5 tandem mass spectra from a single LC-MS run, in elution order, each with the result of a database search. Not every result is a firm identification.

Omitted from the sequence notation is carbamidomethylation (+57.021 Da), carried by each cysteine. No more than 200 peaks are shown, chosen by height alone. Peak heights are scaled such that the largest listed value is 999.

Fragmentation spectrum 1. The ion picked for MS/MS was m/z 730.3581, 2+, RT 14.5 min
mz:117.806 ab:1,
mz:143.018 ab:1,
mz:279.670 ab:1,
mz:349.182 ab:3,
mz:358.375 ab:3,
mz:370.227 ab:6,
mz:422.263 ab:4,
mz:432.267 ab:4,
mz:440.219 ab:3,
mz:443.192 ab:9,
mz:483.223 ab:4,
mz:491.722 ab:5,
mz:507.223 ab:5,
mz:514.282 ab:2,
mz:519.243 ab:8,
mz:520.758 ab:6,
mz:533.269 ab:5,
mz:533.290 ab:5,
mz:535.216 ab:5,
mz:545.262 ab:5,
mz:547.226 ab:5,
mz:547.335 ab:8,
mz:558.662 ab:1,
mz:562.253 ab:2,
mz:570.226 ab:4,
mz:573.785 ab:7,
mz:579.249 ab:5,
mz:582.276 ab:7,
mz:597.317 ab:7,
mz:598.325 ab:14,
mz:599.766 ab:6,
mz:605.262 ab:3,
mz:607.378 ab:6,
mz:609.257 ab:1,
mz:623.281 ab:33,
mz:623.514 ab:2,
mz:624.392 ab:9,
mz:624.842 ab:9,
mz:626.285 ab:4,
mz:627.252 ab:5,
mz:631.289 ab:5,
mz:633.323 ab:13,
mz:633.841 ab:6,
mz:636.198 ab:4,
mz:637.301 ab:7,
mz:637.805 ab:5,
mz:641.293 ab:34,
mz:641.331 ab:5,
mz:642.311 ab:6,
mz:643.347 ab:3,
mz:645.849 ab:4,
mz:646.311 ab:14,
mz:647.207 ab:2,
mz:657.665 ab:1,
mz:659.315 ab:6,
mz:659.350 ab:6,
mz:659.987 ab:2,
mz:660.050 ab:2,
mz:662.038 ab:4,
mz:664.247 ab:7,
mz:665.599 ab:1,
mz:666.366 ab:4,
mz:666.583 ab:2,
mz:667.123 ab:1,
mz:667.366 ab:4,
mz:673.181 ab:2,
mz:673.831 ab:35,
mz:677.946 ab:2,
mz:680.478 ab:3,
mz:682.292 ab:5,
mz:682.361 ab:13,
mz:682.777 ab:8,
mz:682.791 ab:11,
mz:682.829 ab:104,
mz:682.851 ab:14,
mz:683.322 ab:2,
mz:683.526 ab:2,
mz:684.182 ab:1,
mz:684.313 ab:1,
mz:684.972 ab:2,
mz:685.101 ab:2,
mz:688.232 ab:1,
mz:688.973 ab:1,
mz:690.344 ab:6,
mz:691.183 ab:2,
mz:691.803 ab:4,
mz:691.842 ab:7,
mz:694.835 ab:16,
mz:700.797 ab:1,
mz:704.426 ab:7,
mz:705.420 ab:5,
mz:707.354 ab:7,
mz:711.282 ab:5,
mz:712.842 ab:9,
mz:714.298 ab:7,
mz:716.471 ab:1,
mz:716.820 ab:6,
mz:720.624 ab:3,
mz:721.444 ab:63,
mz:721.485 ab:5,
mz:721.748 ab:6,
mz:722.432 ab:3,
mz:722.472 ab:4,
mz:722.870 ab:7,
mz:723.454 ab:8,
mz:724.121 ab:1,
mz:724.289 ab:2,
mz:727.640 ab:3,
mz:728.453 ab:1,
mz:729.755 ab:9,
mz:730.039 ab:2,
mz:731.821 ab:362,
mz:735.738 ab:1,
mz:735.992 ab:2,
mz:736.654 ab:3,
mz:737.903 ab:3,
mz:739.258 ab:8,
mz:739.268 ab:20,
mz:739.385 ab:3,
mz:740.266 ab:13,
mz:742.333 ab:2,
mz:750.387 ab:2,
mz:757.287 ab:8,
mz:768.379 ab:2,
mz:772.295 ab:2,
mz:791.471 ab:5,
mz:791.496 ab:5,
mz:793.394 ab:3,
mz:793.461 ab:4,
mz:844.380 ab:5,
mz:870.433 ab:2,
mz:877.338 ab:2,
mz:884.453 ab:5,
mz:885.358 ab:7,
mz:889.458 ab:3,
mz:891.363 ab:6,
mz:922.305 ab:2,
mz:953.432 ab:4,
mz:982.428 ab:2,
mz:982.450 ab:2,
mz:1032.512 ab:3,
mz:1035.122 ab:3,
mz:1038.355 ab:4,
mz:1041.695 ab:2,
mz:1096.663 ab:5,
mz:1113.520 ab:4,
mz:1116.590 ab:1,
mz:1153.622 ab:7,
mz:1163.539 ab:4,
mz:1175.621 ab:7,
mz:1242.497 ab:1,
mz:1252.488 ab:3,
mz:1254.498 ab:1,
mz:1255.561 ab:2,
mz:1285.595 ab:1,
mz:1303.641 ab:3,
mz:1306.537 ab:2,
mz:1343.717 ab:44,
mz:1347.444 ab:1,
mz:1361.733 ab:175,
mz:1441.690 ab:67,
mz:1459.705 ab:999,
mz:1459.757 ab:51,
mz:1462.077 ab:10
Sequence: APQTSSS[+79.9663]PPPVRR [55%]; alternatively APQTS[+79.9663]SSPPPVRR [15%]; alternatively APQTSS[+79.9663]SPPPVRR [10%]; alternatively APQT[+79.9663]SSSPPPVRR [10%]
Species: Homo sapiens
Peak annotations for the first candidate: 624.392 y5 | 721.444 y6 | 1163.539 y10 | 582.276 y10(2+) | 646.311 y11(2+) | 694.835 y12(2+) | 739.268 b7 | 1285.595 b12 | 607.378 y5-17 | 704.426 y6-17 | 870.433 y7-18 | 533.290 y10-98(2+) | 597.317 y11-98(2+) | 637.301 y11-18(2+) | 645.849 y12-98(2+) | 641.293 b7-98 | 1459.705 precursor | 637.805 y11-18(2+) M+1 | 740.266 b7 M+1

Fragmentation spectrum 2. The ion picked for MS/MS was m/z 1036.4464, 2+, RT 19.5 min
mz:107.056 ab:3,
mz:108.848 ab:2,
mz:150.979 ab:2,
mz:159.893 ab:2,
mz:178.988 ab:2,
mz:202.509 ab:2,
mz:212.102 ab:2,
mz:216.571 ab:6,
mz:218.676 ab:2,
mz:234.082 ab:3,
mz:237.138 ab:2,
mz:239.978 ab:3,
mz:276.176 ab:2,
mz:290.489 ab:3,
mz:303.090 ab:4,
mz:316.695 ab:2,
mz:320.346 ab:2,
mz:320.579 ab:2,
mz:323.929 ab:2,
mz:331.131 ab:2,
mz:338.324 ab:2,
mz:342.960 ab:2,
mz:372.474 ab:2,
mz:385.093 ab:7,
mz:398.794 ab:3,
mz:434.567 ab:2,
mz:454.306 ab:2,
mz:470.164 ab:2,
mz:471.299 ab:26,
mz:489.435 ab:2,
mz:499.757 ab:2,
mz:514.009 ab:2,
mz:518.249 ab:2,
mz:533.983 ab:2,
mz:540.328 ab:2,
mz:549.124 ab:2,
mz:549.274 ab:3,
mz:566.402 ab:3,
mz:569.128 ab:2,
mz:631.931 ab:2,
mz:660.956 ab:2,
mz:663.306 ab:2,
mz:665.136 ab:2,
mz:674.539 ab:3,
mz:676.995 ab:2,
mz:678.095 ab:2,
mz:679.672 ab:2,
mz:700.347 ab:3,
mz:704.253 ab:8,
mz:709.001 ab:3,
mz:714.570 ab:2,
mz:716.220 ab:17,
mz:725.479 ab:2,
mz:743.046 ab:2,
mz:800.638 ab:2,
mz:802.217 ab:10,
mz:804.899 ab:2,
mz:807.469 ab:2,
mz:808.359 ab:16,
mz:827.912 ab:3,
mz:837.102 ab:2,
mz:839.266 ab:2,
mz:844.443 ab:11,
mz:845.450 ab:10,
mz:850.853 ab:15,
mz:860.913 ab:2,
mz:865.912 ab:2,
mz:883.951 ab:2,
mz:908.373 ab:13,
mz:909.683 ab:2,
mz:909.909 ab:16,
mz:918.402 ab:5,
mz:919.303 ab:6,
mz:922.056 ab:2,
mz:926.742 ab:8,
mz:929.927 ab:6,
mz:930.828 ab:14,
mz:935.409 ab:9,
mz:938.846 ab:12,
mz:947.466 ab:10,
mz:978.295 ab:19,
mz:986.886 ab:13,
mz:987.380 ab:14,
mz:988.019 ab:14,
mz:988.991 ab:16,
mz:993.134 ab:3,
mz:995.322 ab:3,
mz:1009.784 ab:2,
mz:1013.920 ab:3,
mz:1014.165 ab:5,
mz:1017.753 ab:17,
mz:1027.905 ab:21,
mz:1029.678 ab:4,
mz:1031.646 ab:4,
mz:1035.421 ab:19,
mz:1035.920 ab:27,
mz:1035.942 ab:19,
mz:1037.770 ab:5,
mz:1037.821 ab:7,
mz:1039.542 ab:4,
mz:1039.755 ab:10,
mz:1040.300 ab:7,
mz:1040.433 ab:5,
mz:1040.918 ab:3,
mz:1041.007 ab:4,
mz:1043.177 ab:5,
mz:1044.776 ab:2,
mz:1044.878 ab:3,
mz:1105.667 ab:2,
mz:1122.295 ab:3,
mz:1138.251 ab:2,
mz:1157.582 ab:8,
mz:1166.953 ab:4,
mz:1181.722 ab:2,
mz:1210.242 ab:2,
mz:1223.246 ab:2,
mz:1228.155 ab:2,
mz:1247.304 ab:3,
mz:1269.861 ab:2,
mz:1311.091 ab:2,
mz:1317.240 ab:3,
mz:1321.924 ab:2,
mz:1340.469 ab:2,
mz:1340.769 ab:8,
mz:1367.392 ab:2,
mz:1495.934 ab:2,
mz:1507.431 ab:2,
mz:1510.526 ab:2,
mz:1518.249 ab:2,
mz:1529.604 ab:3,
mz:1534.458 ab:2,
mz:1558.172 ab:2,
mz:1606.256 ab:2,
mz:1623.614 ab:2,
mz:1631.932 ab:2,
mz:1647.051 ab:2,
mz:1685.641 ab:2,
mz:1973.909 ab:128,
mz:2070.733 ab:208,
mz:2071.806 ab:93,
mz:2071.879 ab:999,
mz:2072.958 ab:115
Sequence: S[+79.9663]RSSHS[+79.9663]LPSEASSQPQVK [15%]; alternatively SRSS[+79.9663]HS[+79.9663]LPSEASSQPQVK [5%]; alternatively SRS[+79.9663]SHS[+79.9663]LPSEASSQPQVK [5%]; alternatively S[+79.9663]RSS[+79.9663]HSLPSEASSQPQVK [5%]
Peak annotations for the first candidate: 471.299 y4 | 844.443 y8 | 1157.582 y11 | 802.217 b6 | 704.253 b6-98 | 995.322 b8-17 | 2071.879 precursor | 845.450 y8 M+1

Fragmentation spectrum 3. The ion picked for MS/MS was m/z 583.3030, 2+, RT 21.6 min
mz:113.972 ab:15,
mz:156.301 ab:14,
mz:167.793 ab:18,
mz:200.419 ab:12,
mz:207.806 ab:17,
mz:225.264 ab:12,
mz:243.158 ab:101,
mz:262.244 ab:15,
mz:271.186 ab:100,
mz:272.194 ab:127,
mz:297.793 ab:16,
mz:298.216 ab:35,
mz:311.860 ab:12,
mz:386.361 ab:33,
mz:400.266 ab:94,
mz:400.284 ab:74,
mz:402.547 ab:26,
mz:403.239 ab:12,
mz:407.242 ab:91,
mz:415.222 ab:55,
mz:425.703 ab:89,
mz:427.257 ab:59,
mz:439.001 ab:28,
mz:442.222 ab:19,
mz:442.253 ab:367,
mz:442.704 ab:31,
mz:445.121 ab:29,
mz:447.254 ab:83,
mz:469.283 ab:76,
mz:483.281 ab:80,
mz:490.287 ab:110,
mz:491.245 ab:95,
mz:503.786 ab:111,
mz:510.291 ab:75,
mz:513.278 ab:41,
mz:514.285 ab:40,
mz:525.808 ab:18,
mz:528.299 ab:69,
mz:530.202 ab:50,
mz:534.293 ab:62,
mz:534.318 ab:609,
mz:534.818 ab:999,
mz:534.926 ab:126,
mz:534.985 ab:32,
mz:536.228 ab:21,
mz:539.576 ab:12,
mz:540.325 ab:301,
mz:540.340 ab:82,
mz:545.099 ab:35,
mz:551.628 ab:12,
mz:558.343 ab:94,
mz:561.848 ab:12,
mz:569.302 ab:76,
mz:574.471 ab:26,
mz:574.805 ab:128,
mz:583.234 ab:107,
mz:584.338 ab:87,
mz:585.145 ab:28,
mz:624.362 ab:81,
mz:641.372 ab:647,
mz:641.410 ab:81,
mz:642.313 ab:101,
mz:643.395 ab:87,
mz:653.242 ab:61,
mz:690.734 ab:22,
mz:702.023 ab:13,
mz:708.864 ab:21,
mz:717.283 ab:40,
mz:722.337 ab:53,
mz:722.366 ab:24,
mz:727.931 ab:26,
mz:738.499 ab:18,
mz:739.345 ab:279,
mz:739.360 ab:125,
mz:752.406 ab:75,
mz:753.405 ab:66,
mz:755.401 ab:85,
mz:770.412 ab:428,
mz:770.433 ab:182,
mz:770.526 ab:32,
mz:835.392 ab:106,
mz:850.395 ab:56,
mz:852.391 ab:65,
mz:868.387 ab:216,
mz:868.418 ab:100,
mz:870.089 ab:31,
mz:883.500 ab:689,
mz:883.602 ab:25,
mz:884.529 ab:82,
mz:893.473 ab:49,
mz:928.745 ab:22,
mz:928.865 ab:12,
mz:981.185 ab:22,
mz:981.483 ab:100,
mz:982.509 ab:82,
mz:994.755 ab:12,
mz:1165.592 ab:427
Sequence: ALLETAS[+79.9663]PRK [95%]
Molecular formula: C47H85N14O18P | Theoretical neutral mass: 1164.5904 Da | Species: Homo sapiens | Order not shown by the fragments: A1-L2, A6-S7, P8-K10
Peak annotations: 400.266 y3 | 739.345 y6 | 868.387 y7 | 981.483 y8 | 491.245 y8(2+) | 298.216 b3 | 427.257 b4 | 528.299 b5 | 469.283 y4-98 | 540.325 y5-98 | 641.372 y6-98 | 722.337 y6-17 | 770.412 y7-98 | 850.395 y7-18 | 425.703 y7-18(2+) | 883.500 y8-98 | 442.253 y8-98(2+) | 510.291 b5-18 | 534.318 precursor-98(2+) | 1165.592 precursor | 415.222 LETA internal

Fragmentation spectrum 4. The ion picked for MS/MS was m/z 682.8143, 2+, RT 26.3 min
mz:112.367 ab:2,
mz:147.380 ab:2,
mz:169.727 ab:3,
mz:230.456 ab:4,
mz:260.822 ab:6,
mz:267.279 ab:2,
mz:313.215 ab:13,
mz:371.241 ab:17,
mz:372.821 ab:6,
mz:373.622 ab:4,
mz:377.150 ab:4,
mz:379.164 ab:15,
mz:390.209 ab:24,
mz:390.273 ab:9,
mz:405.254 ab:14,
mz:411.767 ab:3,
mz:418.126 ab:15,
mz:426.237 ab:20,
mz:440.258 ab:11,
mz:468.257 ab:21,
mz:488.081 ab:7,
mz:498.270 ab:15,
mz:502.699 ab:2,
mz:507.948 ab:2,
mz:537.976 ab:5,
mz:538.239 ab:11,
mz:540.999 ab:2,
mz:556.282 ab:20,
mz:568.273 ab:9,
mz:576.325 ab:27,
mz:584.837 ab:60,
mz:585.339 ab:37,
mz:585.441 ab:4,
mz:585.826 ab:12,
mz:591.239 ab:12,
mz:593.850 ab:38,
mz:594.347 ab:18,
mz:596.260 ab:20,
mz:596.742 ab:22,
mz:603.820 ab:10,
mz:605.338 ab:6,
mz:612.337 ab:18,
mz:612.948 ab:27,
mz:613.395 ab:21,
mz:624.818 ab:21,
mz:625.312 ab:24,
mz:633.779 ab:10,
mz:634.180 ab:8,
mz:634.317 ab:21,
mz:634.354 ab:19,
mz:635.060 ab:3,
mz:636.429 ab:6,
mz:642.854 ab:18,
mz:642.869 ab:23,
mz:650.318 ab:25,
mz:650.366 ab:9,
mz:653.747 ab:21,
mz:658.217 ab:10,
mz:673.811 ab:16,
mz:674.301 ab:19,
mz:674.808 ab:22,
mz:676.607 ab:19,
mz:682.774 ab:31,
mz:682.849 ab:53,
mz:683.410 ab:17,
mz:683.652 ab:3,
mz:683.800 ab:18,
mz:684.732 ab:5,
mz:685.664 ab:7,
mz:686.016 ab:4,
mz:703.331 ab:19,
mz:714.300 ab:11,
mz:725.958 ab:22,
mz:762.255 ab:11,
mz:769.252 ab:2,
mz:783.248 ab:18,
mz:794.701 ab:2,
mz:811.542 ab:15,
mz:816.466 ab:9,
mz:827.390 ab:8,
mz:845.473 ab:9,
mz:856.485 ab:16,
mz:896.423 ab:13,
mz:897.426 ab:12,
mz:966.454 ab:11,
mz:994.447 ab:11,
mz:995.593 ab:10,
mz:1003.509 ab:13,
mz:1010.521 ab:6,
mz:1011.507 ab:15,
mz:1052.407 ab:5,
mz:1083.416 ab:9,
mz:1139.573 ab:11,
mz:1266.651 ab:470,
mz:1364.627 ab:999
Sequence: RRS[+79.9663]FSIS[+79.9663]PVR [60%]; alternatively RRSFS[+79.9663]IS[+79.9663]PVR [30%]
Species: Homo sapiens
Peak annotations for the first candidate: 371.241 y3 | 538.239 y4 | 1052.407 y8 | 313.215 b2 | 714.300 b5 | 827.390 b6 | 440.258 y4-98 | 596.260 y9-17(2+) | 896.423 b7-98 | 673.811 precursor-18(2+) | 674.301 precursor-17(2+) | 1364.627 precursor | 674.808 precursor-17(2+) M+1 | 897.426 b7-98 M+1

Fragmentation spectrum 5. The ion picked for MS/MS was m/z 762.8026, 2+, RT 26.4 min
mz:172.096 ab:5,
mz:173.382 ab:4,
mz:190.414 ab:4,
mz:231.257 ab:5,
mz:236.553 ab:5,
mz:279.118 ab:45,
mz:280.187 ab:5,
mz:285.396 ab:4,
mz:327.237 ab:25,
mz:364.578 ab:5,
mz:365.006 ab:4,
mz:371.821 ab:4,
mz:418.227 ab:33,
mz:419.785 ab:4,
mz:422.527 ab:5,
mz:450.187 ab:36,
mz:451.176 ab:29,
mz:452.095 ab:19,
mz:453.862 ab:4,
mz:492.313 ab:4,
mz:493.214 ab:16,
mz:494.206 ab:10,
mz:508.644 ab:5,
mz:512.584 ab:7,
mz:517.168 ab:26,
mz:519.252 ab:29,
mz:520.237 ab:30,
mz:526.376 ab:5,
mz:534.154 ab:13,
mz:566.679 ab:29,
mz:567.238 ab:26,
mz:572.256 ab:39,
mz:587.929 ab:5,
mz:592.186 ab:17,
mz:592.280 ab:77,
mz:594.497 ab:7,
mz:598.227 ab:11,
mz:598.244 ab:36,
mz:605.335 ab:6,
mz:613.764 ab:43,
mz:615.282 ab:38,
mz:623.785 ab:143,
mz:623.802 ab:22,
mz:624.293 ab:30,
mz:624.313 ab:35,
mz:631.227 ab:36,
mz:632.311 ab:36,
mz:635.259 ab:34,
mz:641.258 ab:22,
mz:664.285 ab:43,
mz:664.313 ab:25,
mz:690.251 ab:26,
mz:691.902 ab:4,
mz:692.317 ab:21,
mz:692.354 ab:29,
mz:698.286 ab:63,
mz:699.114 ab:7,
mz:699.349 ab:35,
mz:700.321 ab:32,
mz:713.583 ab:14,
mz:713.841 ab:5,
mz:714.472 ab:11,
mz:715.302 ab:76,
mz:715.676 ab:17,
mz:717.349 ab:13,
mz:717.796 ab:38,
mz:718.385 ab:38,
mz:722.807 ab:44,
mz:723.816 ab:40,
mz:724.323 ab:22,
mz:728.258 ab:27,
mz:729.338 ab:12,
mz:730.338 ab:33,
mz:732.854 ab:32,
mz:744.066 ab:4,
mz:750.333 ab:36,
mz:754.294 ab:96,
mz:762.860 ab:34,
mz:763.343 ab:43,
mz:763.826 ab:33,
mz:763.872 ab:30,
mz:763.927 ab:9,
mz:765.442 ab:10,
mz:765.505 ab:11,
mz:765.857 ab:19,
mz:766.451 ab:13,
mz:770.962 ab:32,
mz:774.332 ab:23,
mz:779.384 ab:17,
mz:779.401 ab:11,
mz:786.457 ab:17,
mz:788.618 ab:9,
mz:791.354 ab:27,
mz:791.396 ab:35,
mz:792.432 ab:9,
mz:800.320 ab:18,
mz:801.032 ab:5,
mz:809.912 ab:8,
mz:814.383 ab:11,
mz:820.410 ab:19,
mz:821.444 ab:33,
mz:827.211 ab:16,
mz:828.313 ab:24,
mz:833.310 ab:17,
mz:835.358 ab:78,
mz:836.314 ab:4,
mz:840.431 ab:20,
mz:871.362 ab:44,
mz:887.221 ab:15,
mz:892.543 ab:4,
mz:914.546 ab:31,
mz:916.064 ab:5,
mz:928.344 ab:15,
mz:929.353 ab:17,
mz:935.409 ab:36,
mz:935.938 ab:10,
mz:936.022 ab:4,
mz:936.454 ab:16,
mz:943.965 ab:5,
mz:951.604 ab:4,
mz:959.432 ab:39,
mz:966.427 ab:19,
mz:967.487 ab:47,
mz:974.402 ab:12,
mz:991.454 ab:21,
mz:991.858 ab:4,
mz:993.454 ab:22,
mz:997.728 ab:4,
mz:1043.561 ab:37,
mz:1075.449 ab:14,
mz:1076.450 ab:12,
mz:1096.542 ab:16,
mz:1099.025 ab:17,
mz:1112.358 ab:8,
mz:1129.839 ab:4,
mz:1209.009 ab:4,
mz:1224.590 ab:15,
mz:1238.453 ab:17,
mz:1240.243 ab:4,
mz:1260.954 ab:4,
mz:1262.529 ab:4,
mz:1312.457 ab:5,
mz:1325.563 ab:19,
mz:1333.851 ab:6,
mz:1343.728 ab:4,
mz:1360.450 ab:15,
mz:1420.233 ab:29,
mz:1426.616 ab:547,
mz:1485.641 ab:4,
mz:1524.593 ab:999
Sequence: [-17.0265]-QS[+79.9663]PSAGVHTFCDR [90%]
Molecular formula: C60H90N19O24PS | Theoretical neutral mass: 1523.5864 Da | Species: Homo sapiens | Order not shown by the fragments: Q1-S2, P3-A5, G6-V7, F10-R13
Peak annotations: 698.286 y5 | 835.358 y6 | 991.454 y8 | 623.785 y11(2+) | 534.154 b5 | 690.251 b7 | 928.344 b9 | 974.402 y8-17 | 615.282 y11-17(2+) | 592.280 b7-98 | 729.338 b8-98 | 754.294 precursor-17(2+) | 1524.593 precursor | 929.353 b9 M+1

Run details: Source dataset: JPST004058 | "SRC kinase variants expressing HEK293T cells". This one is from Homo sapiens. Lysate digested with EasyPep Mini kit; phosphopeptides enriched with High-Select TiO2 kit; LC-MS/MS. Experimental condition: strain: HEK293T; material: cell lysate; extract: TiO2 phosphopeptide enrichment; genotype: GFP only (control). Peptides were produced with trypsin as the protease.